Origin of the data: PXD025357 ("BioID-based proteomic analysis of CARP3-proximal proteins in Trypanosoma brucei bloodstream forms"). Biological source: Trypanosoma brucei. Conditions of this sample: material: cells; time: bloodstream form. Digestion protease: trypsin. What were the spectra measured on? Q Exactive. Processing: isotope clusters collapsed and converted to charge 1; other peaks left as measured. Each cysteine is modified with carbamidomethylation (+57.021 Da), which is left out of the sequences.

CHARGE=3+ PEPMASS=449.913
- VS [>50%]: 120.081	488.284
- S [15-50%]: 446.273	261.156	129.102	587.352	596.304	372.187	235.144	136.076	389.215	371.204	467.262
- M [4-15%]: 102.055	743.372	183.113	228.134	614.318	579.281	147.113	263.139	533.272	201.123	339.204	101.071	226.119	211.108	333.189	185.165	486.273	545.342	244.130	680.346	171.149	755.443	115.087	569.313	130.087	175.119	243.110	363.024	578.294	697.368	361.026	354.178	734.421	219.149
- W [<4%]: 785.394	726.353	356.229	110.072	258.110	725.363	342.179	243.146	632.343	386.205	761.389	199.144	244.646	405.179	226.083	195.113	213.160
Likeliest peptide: EVKQEFVVQNK (prob. 0.99)
Modifications: none | Chemical formula: C60H98N16O19 | Monoisotopic mass: 1346.7194 Da | From protein: Heat shock protein 83 (HSP83, P12861)
What each peak is: 101.07 = imm Q; 102.06 = a_1; 120.08 = imm F; 129.10 = y_1-H2O; 130.09 = y_1-NH3; 147.11 = y_1; 171.15 = internal VV-CO; 195.11 = y_3++; 199.14 = internal VV; 201.12 = a_2; 211.11 = b_2-H2O; 228.13 = internal VQ; 243.11 = internal QN; 243.15 = y_2-H2O; 244.13 = y_2-NH3; 244.65 = y_4++; 258.11 = internal QE; 261.16 = y_2; 339.20 = b_3-H2O; 342.18 = internal VQN; 356.23 = internal VKQ; 371.20 = y_3-H2O; 372.19 = y_3-NH3; 386.21 = internal KQE; 389.22 = y_3; 405.18 = internal QEF; 467.26 = b_4-H2O; 488.28 = y_4; 533.27 = internal KQEF; 587.35 = y_5; 596.30 = b_5-H2O; 614.32 = b_5; 734.42 = y_6; 743.37 = b_6-H2O; 761.39 = b_6